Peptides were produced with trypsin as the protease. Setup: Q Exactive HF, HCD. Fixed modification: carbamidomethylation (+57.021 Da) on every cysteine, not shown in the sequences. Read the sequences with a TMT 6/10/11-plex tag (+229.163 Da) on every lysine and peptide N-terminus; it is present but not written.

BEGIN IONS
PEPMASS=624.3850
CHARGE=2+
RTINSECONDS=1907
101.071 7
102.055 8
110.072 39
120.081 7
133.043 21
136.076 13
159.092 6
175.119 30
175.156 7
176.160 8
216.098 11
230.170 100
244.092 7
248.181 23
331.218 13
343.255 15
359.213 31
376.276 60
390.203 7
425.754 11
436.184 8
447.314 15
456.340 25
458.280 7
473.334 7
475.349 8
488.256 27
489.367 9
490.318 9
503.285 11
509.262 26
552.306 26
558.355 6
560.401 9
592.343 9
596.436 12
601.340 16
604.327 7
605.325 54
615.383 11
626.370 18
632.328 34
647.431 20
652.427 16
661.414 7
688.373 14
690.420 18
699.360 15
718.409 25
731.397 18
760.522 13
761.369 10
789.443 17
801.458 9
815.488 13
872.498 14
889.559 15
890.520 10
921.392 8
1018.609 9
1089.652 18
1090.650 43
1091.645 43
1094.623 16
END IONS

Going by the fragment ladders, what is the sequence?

Taking the precursor at m/z 624.3850 with its charge of 2+, we get a neutral mass of 1246.755 Da.

y series read C-terminus first; origin at water plus a proton (19.018):
y1 376.276: +357.258 = K(+229.16)
y2 447.314: +71.038 = A
y3 560.401: +113.087 = L/I
y4 647.431: +87.030 = S
y5 760.522: +113.091 = L/I
y6 889.559: +129.037 = E
The gap from the last y ion to the whole peptide (MH+) is 358.20, which corresponds to E with the terminal +229.16

The b ladder begins at 1.007 (a proton) and is read from the N-terminus:
b1 359.213: +358.206 = E with the terminal +229.16
b2 488.256: +129.043 = E
b3 601.340: +113.084 = L/I
b4 688.373: +87.033 = S
b5 801.458: +113.085 = L/I
b6 872.498: +71.040 = A
Remainder from the last b ion to MH+ minus water: 357.25 = K(+229.16)

We match the spectrum to EEISLAK, calculated mass 1246.754 Da. Telling L from I takes more than these masses.

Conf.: 0.99
What each peak is: 230.17 tag ion; 376.28 y1; 359.21 b1; 488.26 b2; 647.43 y4; 601.34 b3; 447.31 y2; 889.56 y6; 872.50 b6; 688.37 b4; 760.52 y5; 331.22 a1; 615.38 precursor-H2O++; 801.46 b5; 560.40 y3; 102.06 imm(E)